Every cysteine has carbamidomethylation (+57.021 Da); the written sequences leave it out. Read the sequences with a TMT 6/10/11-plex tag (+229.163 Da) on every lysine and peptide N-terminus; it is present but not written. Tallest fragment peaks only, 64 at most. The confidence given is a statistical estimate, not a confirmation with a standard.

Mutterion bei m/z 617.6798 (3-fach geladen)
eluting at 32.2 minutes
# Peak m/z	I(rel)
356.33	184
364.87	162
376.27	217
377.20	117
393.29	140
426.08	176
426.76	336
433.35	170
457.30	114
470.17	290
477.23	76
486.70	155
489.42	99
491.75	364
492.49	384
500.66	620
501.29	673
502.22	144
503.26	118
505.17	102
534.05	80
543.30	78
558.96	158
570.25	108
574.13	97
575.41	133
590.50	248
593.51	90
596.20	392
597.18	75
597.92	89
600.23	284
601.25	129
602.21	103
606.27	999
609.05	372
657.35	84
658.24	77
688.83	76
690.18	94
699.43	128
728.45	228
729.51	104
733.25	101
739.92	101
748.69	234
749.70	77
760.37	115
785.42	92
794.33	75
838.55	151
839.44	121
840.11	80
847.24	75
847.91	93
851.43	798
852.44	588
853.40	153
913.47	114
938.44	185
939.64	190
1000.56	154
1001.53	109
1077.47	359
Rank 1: VAVTGAGQSPALDVTVH, probability 99%
Mods: only the fixed ones | Elemental formula: C78[13C]4H136N21[15N]O26 | Mass error: +4.0 ppm | Share of listed intensity explained: 27% | Cleavages seen: 7 of 16 | Neutral mass: 1850.018 Da | Termini: one end was not made by the enzyme
Peaks accounted for: 851.43 -> y8; 500.66 -> b9^2; 491.75 -> b9-H2O^2; 748.69 -> b14^2; 728.45 -> b6; 938.44 -> y9; 1000.56 -> b9; 457.30 -> b8^2; 913.47 -> b8; 1001.53 -> b9+i; 570.25 -> y5; 729.51 -> b6+i; 785.42 -> b7; 597.92 -> y12^2; 657.35 -> b5; 534.05 -> y10^2

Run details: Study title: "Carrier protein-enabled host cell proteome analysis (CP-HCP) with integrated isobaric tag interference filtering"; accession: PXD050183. The sample comes from Escherichia coli. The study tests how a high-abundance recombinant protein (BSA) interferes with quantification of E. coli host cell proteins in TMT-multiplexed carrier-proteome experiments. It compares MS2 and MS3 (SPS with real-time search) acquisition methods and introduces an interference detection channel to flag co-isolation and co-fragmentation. Sample conditions: strain: DH5-alpha; material: cell lysate digest; medium: LB broth. The digestion used trypsin. Mass spectrometer: Orbitrap Fusion. Fragmentation method: CID. Fragment masses are of low resolution, good to about 0.5 m/z.